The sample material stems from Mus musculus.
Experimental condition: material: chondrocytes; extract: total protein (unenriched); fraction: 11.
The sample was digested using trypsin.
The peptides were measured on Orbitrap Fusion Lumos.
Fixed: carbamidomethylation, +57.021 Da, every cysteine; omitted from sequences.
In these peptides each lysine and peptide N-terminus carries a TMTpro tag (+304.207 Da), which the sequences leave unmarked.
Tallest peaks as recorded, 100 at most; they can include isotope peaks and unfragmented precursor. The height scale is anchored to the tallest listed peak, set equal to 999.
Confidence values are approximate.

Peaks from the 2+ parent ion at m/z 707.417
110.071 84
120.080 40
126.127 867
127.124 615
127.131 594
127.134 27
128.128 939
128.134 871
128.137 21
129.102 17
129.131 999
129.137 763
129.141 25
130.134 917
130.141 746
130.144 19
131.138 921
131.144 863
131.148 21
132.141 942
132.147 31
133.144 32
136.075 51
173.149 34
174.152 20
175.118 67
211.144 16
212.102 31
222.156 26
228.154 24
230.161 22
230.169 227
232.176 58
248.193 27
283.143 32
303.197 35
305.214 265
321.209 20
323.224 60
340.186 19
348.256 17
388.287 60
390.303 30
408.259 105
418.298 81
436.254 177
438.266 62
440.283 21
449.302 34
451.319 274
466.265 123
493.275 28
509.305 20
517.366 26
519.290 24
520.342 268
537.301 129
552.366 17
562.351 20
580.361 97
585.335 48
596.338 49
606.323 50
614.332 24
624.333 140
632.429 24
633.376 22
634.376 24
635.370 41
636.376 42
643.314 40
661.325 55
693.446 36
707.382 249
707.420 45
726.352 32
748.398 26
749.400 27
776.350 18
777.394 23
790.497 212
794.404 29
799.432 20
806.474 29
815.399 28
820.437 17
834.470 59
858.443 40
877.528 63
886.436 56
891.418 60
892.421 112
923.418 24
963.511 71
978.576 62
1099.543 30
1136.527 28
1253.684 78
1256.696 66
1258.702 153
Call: MTSPLEK
Reliability: very strong
Also possible: none found
Elemental formula: C50[13C]14H110N10[15N]4O18S | Calculated mass: 1412.8194 Da | Intensity explained: 80% | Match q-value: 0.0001 | Source protein: NAD-dependent malic enzyme, mitochondrial (Me2, Q99KE1) | Residues the ladder does not order: none
Ion assignments:
| m/z | ion |
|---|---|
| 126.127 | tag reporter |
| 127.124 | tag reporter |
| 127.131 | tag reporter |
| 127.134 | tag reporter |
| 128.128 | tag reporter |
| 128.134 | tag reporter |
| 128.137 | tag reporter |
| 129.131 | tag reporter |
| 129.137 | tag reporter |
| 129.141 | tag reporter |
| 130.134 | tag reporter |
| 130.141 | tag reporter |
| 130.144 | tag reporter |
| 131.138 | tag reporter |
| 131.144 | tag reporter |
| 131.148 | tag reporter |
| 132.141 | tag reporter |
| 132.147 | tag reporter |
| 133.144 | tag reporter |
| 305.214 | cleaved tag |
| 340.186 | internal-PLE |
| 408.259 | a1 |
| 436.254 | b1 |
| 451.319 | y1 |
| 509.305 | a2 |
| 519.290 | b2-H2O |
| 537.301 | b2 |
| 562.351 | y2-H2O |
| 580.361 | y2 |
| 596.338 | a3 |
| 606.323 | b3-H2O |
| 624.333 | b3 |
| 693.446 | y3 |
| 707.420 | precursor++ |
| 790.497 | y4 |
| 806.474 | a5 |
| 834.470 | b5 |
| 877.528 | y5 |
| 963.511 | b6 |
| 978.576 | y6 |